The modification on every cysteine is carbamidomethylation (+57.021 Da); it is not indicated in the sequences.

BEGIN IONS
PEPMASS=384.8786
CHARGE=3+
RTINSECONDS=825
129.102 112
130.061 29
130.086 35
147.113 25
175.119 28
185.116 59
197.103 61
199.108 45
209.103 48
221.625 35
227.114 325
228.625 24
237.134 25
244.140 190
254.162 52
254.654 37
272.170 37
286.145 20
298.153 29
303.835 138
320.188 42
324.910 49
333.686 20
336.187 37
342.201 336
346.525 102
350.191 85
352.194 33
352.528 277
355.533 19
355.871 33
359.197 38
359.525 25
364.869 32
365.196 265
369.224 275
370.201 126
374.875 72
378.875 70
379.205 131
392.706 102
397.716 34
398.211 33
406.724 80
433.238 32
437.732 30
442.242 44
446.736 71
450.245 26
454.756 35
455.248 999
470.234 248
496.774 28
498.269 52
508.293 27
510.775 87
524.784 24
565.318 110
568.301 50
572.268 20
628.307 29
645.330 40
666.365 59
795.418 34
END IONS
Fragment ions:
* 185.116 = y3^2
* 227.114 = b2-NH3
* 244.140 = b2
* 254.162 = y2-H2O
* 254.654 = y4-NH3^2
* 272.170 = y2
* 286.145 = b5^2
* 303.835 = y8^3
* 333.686 = y6-NH3^2
* 342.201 = y6^2
* 352.194 = y3-NH3
* 355.871 = y9^3
* 369.224 = y3
* 378.875 = parent-H2O^3
* 379.205 = parent-NH3^3
* 392.706 = b7^2
* 397.716 = y7-H2O^2
* 398.211 = y7-NH3^2
* 406.724 = y7^2
* 442.242 = a4
* 446.736 = y8-NH3^2
* 455.248 = y8^2
* 470.234 = b4
* 508.293 = y4-NH3
* 510.775 = b9-NH3^2
* 524.784 = y9-NH3^2
* 565.318 = y5-NH3
* 628.307 = b6
* 666.365 = y6-NH3
* 795.418 = y7-NH3
First choice: SRPETGRPRP, probability 99%
Mods: none
Formula: C47H81N19O15
Measured neutral mass: 1151.614 Da
Residues whose order the peaks leave open: R9-P10

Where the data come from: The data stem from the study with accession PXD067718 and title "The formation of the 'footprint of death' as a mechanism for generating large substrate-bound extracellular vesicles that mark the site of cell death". Sample from Homo sapiens. Experimental condition: strain: A431; treatment: BH3-mimetic cocktail (ABT-737 plus S63845); dose: 2.5 µM ABT-737, 0.5 µM S63845. Protease used: trypsin. For these measurements the instrument was Orbitrap Eclipse and fragmentation was done by HCD.